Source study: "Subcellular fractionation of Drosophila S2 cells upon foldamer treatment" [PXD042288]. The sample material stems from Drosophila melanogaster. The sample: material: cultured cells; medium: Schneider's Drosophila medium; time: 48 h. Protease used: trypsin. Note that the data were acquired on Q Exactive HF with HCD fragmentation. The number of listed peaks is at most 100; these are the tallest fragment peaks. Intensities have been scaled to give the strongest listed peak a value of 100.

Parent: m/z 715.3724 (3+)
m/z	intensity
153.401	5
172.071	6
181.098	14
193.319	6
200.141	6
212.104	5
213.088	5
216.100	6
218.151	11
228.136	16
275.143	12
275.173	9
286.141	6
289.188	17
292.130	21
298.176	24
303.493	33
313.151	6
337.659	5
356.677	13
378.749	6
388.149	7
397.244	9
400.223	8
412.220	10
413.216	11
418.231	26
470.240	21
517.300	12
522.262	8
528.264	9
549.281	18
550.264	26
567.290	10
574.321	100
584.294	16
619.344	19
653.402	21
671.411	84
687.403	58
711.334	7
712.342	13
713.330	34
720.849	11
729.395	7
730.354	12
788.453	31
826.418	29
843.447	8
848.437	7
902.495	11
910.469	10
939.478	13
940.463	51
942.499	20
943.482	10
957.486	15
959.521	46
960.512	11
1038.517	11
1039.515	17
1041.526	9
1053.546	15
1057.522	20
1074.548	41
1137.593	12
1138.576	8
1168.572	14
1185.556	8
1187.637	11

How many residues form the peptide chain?
20 residues long.

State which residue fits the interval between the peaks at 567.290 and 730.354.
The gap comes to 163.064. The residue that fits is tyrosine (Y), residue mass 163.063.

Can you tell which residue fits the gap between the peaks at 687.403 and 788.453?
Measured gap 101.050 versus residue mass 101.048: a match to threonine (T).

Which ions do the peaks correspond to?
218.151 [y2 +AK], 289.188 [y3 +A], 418.231 [y4 +E], 517.300 [y5 +V], 574.321 [y6 +G], 687.403 [y7 +L], 788.453 [y8 +T], 902.495 [y9 +N], 959.521 [y10 +G], 1074.548 [y11 +D], 1187.637 [y12 +L], 567.290 [b5], 730.354 [b6 +Y], 957.486 [b8 +LN], 200.141 [y2-H2O], 400.223 [y4-H2O], 942.499 [y10-NH3], 1057.522 [y11-NH3], 212.104 [b2-H2O], 213.088 [b2-NH3], 313.151 [b3-H2O], 412.220 [b4-H2O], 549.281 [b5-H2O], 550.264 [b5-NH3], 275.143 [b5-H2O^2], 712.342 [b6-H2O], 713.330 [b6-NH3], 356.677 [b6-H2O^2], 826.418 [b7-NH3], 413.216 [b7-H2O^2], 939.478 [b8-H2O], 940.463 [b8-NH3], 470.240 [b8-H2O^2], 1053.546 [b9-NH3], 1168.572 [b10-NH3], 584.294 [b10-H2O^2], 720.849 [b13-NH3^2], 172.071 [internal GN], 216.100 [internal NT], 228.136 [internal LN], 286.141 [internal LDG], 388.149 [internal DGNT]

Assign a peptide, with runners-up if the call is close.
QTTVHYLNLDGNTLGVEAAK
How sure: 0.99

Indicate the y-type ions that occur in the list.
y2, y3, y4, y5, y6, y7, y8, y9, y10, y11 and y12.

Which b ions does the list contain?
b5, b6 and b8.